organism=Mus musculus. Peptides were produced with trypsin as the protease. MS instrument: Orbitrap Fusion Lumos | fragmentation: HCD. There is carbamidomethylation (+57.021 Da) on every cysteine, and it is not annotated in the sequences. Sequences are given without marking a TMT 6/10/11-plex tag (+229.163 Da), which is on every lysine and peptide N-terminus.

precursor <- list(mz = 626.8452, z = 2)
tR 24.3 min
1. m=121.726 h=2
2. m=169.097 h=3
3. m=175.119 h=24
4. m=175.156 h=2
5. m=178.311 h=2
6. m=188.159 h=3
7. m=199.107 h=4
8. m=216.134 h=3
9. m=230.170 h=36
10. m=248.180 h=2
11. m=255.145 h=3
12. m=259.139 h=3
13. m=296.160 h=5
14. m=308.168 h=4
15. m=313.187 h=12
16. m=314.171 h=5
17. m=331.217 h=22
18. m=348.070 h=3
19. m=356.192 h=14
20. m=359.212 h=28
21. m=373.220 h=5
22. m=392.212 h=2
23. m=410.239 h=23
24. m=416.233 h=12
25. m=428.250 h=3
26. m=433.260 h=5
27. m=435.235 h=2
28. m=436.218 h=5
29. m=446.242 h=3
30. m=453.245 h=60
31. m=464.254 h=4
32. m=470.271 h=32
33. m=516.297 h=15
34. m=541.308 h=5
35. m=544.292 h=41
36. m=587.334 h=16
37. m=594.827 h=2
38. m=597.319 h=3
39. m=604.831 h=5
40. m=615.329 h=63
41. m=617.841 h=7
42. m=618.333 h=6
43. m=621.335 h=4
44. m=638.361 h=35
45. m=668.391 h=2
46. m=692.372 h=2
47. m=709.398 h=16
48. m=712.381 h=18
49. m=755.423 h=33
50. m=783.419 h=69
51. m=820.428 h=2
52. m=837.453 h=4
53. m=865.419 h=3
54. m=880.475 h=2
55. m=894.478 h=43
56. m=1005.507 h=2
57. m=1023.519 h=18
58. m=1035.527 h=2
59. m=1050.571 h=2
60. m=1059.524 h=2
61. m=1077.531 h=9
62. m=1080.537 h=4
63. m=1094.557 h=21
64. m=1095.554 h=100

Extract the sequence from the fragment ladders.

The uncharged mass of the precursor at m/z 626.8452 (2+) is 1251.676 Da.

In the y series, reading runs from the C-terminus and begins at water plus a proton (19.018):
y1 175.119: +156.101 = R
y3 373.220: +198.101 = possibly P + T (order not shown)
y4 470.271: +97.051 = P
y5 541.308: +71.037 = A
y6 638.361: +97.053 = P
y7 709.398: +71.037 = A
y8 837.453: +128.055 = Q
y9 894.478: +57.025 = G
Whole peptide (MH+) minus the last y ion: 358.21 = E with the terminal +229.16

b ions: N-terminus first, starting mass one proton (1.007):
b1 359.212: +358.205 = E with the terminal +229.16
b2 416.233: +57.021 = G
b3 544.292: +128.059 = Q
b4 615.329: +71.037 = A
b5 712.381: +97.052 = P
b6 783.419: +71.038 = A
b7 880.475: +97.056 = P
Interval from the last b ion to the full peptide (MH+ less H2O): 354.20 = a gap of unknown composition

Result: EGQAPAP<198.101>R, incomplete where a mass is shown.

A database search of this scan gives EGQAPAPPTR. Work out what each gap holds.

The gap of 198.101 is PT, calculated 198.100.
Peptide mass: 1251.677 Da (calculated).

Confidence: near certain, 99%
Assigned peaks: 169.097 -> int(AP), 175.119 -> y1+, 199.107 -> int(PT), 230.170 -> intact tag, 259.139 -> y2-NH3+, 296.160 -> int(PPT), 331.217 -> a1+, 356.192 -> y3-NH3+, 359.212 -> b1+, 373.220 -> y3+, 416.233 -> b2+, 453.245 -> y4-NH3+, 470.271 -> y4+, 516.297 -> a3+, 541.308 -> y5+, 544.292 -> b3+, 587.334 -> a4+, 597.319 -> b4-H2O+, 615.329 -> b4+, 617.841 -> parent-H2O++, 618.333 -> parent-NH3++, 621.335 -> y6-NH3+, 638.361 -> y6+, 692.372 -> y7-NH3+, 709.398 -> y7+, 712.381 -> b5+, 755.423 -> a6+, 783.419 -> b6+, 820.428 -> y8-NH3+, 837.453 -> y8+, 880.475 -> b7+, 894.478 -> y9+